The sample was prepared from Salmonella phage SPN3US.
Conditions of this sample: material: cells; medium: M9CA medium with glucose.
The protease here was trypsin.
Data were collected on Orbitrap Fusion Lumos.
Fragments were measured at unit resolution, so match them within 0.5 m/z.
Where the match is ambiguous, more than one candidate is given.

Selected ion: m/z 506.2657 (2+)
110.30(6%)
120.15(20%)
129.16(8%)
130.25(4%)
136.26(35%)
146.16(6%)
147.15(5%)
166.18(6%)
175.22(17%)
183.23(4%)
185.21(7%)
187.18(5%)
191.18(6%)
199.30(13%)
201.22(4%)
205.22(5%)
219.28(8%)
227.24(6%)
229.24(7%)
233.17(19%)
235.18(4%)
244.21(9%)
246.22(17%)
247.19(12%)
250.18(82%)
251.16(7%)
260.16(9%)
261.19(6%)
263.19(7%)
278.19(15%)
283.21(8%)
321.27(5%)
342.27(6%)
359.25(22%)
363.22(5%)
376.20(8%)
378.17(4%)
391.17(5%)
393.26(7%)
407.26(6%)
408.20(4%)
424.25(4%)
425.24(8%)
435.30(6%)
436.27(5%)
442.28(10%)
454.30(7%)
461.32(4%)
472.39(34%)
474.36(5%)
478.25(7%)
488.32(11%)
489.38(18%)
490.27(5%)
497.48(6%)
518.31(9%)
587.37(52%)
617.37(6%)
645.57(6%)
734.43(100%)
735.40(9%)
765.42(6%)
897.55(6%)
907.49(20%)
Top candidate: NYFDLIAR
ID confidence: secure
Modified residues: none; Formula: C47H70N12O13; Bonds covered: 7 of 7; Observed mass: 1010.517 Da
Explained peaks:
175.22	y1
246.22	y2
359.25	y3
472.39	y4
587.37	y5
734.43	y6
897.55	y7
278.19	b2
425.24	b3
229.24	y2-NH3
342.27	y3-NH3
260.16	b2-H2O
407.26	b3-H2O
250.18	a2
120.15	imm(F)
136.26	imm(Y)
735.40	y6 isotope